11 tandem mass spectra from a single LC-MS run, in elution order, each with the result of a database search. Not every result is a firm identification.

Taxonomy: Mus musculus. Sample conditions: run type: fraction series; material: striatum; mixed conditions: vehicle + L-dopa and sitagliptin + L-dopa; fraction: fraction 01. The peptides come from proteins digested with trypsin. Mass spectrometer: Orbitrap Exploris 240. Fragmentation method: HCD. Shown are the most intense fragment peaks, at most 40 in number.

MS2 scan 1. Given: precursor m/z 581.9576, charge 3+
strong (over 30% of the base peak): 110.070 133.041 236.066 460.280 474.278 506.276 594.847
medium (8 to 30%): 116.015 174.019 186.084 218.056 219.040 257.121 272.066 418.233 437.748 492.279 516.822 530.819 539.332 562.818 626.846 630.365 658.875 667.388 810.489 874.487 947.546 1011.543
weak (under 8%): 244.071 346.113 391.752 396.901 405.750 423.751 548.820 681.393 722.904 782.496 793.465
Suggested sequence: [+229.1629]-M[+15.9949]REIVHIQAGQC[+57.0215]G
Reliability: weak
Other candidates: [+229.1629]-M[+15.9949]REIVHLQAGQC[+57.0215]G [weak]
The sequence fits with Ile and with Leu.
Fragment matches (best match): 236.066: y2 | 874.487: b5 | 437.748: b5++ | 1011.543: b6 | 506.276: b6++ | 562.818: b7++ | 626.846: b8++ | 218.056: y2-H2O | 346.113: y3-H2O | 810.489: b5-CH4SO | 947.546: b6-CH4SO | 257.121: QAG internal | 110.070: Imm-H | 133.041: Imm-C(cam)

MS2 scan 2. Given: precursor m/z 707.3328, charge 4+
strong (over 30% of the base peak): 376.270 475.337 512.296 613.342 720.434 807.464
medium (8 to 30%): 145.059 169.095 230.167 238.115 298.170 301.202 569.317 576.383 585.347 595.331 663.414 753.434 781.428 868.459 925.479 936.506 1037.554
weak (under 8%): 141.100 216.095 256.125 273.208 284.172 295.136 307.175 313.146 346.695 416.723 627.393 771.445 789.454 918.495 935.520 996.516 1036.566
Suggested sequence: [+229.1629]-APNTPASGAN[+0.9840]GDGSM[+15.9949]SQTQ[+0.9840]SGSTVK[+229.1629]
Reliability: weak
Other candidates: [+229.1629]-APNTPASGAN[+0.9840]GDGSM[+15.9949]SQ[+0.9840]TQSGSTVK[+229.1629] [very weak]; [+229.1629]-APNTPASGAN[+0.9840]GDGSM[+15.9949]SQTQSGSTVK[+229.1629] selected as M+1 [very weak]
Fragment matches (best match): 376.270: y1 | 475.337: y2 | 576.383: y3 | 663.414: y4 | 720.434: y5 | 807.464: y6 | 936.506: y7 | 1037.554: y8 | 301.202: b1 | 512.296: b3 | 613.342: b4 | 781.428: b6 | 868.459: b7 | 925.479: b8 | 996.516: b9 | 789.454: y6-H2O | 918.495: y7-H2O | 595.331: b4-H2O | 273.208: a1 | 585.347: a4 | 753.434: a6 | 141.100: PA-CO internal | 145.059: SG internal | 169.095: PA internal | 216.095: NT internal | 238.115: PAS-H2O internal | 256.125: PAS internal | 295.136: PNT-H2O internal | 313.146: PNT internal | 230.167: intact tag

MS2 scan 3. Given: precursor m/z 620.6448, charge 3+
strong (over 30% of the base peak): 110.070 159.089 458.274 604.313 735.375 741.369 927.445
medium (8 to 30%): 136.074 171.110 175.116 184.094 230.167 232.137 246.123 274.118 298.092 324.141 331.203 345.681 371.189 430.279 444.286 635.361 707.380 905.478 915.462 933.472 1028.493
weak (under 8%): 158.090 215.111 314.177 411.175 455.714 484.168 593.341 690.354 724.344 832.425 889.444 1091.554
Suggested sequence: [+229.1629]-K[+100.0160]YNPTWHC[+57.0215]IVGR
Reliability: strong
Fragment matches: 175.116: y1 | 232.137: y2 | 331.203: y3 | 444.286: y4 | 604.313: y5 | 741.369: y6 | 371.189: y6++ | 927.445: y7 | 1028.493: y8 | 458.274: b1 | 735.375: b3 | 832.425: b4 | 933.472: b5 | 158.090: y1-NH3 | 215.111: y2-NH3 | 314.177: y3-NH3 | 724.344: y6-NH3 | 455.714: y7-NH3++ | 915.462: b5-H2O | 430.279: a1 | 593.341: a2 | 707.380: a3 | 905.478: a5 | 246.123: C[+57.0215]I-CO internal | 274.118: C[+57.0215]I internal | 298.092: HC[+57.0215] internal | 324.141: WH internal | 411.175: HC[+57.0215]I internal | 484.168: WHC[+57.0215] internal | 110.070: Imm-H | 136.074: Imm-Y | 159.089: Imm-W | 230.167: intact tag

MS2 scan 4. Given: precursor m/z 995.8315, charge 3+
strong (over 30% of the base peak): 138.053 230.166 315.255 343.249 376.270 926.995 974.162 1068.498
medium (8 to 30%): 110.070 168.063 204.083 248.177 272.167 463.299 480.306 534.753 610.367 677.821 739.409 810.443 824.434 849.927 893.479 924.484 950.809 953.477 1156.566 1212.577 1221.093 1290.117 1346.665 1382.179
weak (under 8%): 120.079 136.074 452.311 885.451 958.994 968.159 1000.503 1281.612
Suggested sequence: [+229.1629]-LHSQEEDFRLQNSTLM[+15.9949]AEFSK[+229.1629] selected as M+1
Reliability: very strong
Fragment matches: 376.270: y1 | 463.299: y2 | 610.367: y3 | 739.409: y4 | 810.443: y5 | 958.994: y14++ | 343.249: b1 | 480.306: b2 | 824.434: b5 | 953.477: b6 | 1068.498: b7 | 534.753: b7++ | 893.479: y6-CH4SO | 926.995: y14-CH4SO++ | 677.821: b9-NH3++ | 315.255: a1 | 452.311: a2 | 974.162: parent-CH4SO+++ | 110.070: Imm-H | 120.079: Imm-F | 230.166: intact tag

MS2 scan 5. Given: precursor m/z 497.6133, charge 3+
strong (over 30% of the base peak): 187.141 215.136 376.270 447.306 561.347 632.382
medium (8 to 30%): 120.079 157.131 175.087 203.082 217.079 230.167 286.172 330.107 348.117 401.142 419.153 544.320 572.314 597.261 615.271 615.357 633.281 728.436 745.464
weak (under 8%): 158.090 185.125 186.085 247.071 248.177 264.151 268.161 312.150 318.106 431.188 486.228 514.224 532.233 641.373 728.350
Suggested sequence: TLAMDTILANAK[+229.1629]
Reliability: very strong
Fragment matches: 376.270: y1 | 447.306: y2 | 561.347: y3 | 632.382: y4 | 745.464: y5 | 215.136: b2 | 286.172: b3 | 532.233: b5 | 633.281: b6 | 544.320: y3-NH3 | 615.357: y4-NH3 | 728.436: y5-NH3 | 268.161: b3-H2O | 514.224: b5-H2O | 615.271: b6-H2O | 728.350: b7-H2O | 187.141: a2 | 157.131: LA-CO internal | 158.090: AN-CO internal | 175.087: AM-CO internal | 185.125: LA internal | 186.085: AN internal | 203.082: AM internal | 217.079: DT internal | 247.071: MD internal | 318.106: AMD internal | 330.107: MDT-H2O internal | 348.117: MDT internal | 419.153: AMDT internal | 431.188: LAMD internal | 230.167: intact tag

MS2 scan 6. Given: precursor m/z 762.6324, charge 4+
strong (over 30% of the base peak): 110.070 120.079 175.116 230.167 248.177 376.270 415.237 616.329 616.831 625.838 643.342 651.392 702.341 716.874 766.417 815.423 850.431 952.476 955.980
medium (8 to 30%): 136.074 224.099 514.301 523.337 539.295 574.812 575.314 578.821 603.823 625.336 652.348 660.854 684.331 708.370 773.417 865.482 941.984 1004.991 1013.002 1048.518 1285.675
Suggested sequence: [+229.1629]-TNRLAELEEFIN[-17.0265]GPNNAHIQQVGDR
Reliability: moderate
Other candidates: [+229.1629]-TNRLAELEEFINGPN[-17.0265]NAHIQQVGDR [very weak]
Same sequence; the site is what is uncertain.
Fragment matches (best match): 175.116: y1 | 702.341: y6 | 815.423: y7 | 952.476: y8 | 514.301: b7++ | 578.821: b8++ | 1285.675: b9 | 643.342: b9++ | 716.874: b10++ | 773.417: b11++ | 850.431: b13++ | 955.980: b15++ | 1013.002: b16++ | 1048.518: b17++ | 684.331: y6-H2O | 110.070: Imm-H | 120.079: Imm-F | 230.167: intact tag

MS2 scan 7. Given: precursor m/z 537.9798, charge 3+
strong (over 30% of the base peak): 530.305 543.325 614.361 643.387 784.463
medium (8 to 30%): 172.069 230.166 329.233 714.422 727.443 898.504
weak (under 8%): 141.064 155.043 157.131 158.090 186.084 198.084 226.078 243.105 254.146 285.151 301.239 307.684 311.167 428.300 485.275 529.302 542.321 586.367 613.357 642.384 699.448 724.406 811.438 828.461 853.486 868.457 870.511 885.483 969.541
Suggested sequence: [+229.1629]-VVDALGNAID[-18.0106]GK[+229.1629]
Reliability: strong
Fragment matches: 530.305: y3 | 643.387: y4 | 714.422: y5 | 828.461: y6 | 885.483: y7 | 329.233: b1 | 428.300: b2 | 543.325: b3 | 614.361: b4 | 727.443: b5 | 784.463: b6 | 898.504: b7 | 969.541: b8 | 811.438: y6-NH3 | 868.457: y7-NH3 | 301.239: a1 | 586.367: a4 | 699.448: a5 | 870.511: a7 | 155.043: D[-18.0106]G internal | 158.090: NA-CO internal | 172.069: GN internal | 186.084: NA internal | 243.105: GNA internal | 285.151: LGN internal | 230.166: intact tag

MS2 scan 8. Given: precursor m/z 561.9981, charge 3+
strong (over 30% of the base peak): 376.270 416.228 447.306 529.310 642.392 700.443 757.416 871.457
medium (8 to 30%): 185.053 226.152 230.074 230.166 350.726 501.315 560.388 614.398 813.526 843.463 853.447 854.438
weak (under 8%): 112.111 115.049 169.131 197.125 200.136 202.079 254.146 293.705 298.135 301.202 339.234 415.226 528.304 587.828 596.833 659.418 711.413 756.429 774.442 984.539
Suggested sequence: [+229.1629]-ADLINN[-17.0265]LGTIAK[+229.1629]
Reliability: moderate
Other candidates: [+229.1629]-ADLIN[-17.0265]NLGTIAK[+229.1629] [very weak]
Same sequence; the site is what is uncertain.
Fragment matches (best match): 376.270: y1 | 447.306: y2 | 560.388: y3 | 301.202: b1 | 416.228: b2 | 529.310: b3 | 642.392: b4 | 756.429: b5 | 853.447: b6 | 700.443: y5-H2O | 350.726: y5-H2O++ | 813.526: y6-H2O | 501.315: a3 | 614.398: a4 | 230.166: intact tag

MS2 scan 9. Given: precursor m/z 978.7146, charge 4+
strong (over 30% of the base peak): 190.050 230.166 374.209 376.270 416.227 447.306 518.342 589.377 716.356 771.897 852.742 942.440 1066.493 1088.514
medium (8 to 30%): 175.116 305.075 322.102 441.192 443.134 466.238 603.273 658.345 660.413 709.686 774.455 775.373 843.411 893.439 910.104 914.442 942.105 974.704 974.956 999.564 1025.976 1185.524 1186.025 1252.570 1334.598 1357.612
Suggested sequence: [+229.1629]-ADLMDRLQAALDNEAGGRPAMEPGN[+0.9840]GSLDLGGDAAGR
Reliability: strong
Fragment matches: 175.116: y1 | 374.209: y4 | 603.273: y7 | 716.356: y8 | 1088.514: y12 | 1357.612: y15 | 1185.524: y25++ | 416.227: b2 | 775.373: b5 | 466.238: b6++ | 771.897: b12++ | 893.439: b14++ | 709.686: b18+++ | 942.105: b25+++ | 914.442: b6-NH3 | 230.166: intact tag | 942.440: b25+++ isotope | 1186.025: y25++ isotope

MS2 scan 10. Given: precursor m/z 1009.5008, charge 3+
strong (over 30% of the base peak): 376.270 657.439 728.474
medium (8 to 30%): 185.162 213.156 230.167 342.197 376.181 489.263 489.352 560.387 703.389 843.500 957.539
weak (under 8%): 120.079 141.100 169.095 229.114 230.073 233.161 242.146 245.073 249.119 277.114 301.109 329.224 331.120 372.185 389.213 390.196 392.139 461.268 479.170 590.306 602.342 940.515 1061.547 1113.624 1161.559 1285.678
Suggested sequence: IVEFLQSFDEITAM[+15.9949]TGDGVNDAPALK[+229.1629]
Reliability: strong
Fragment matches: 376.270: y1 | 489.352: y2 | 560.387: y3 | 657.439: y4 | 329.224: y4++ | 728.474: y5 | 843.500: y6 | 957.539: y7 | 1113.624: y9 | 1285.678: y11 | 213.156: b2 | 342.197: b3 | 489.263: b4 | 602.342: b5 | 940.515: y7-NH3 | 185.162: a2 | 461.268: a4 | 141.100: AP-CO internal | 169.095: AP internal | 229.114: VE internal | 230.073: ND internal | 242.146: LQ internal | 245.073: DE internal | 249.119: EF-CO internal | 277.114: EF internal | 301.109: NDA internal | 331.120: TGDG internal | 372.185: EFL-H2O internal | 376.181: VEF internal | 389.213: FLQ internal | 390.196: EFL internal | 392.139: FDE internal | 479.170: SFDE internal | 120.079: Imm-F | 230.167: intact tag

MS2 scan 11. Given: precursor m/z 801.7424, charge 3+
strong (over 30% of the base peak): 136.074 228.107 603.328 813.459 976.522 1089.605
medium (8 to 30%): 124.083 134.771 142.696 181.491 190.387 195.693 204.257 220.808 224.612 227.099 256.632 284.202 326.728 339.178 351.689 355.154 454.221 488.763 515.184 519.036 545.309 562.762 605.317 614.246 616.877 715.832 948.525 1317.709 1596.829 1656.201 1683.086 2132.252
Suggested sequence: [+229.1629]-LMEPIYLVEIQC[+57.0215]PEQVVGG
Reliability: strong
Fragment matches: 603.328: b3 | 813.459: b5 | 976.522: b6 | 1089.605: b7 | 1317.709: b9 | 948.525: a6 | 227.099: EP internal | 355.154: PEQ internal | 454.221: PEQV internal | 515.184: QC[+57.0215]PE internal | 136.074: Imm-Y